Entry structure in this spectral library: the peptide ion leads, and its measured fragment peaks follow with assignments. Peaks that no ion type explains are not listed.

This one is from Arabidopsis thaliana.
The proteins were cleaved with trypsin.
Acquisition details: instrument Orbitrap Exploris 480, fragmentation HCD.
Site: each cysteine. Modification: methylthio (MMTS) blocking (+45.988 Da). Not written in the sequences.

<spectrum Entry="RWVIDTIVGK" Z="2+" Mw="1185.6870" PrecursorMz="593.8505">
<mz_array>129.103 130.087 147.113 186.124 187.108 204.135 303.204 386.216 517.338 555.343 584.851 670.369 728.426 753.407 771.417 856.506 884.502 955.575 983.569 1012.599 1040.595</mz_array>
<intensity_array>801 254 627 194 59 999 493 70 96 84 47 547 51 198 821 434 974 363 538 85 210</intensity_array>
<assignment>"y1-18" "y1-17" "y1" "y2-18" "y2-17" "y2" "y3" "b6^2" "y5" "b4" "p-18^2" "b5" "y7-17" "b6-18" "b6" "a7" "b7" "a8" "b8" "a9" "b9"</assignment>
</spectrum>
Confidence in the match: 99%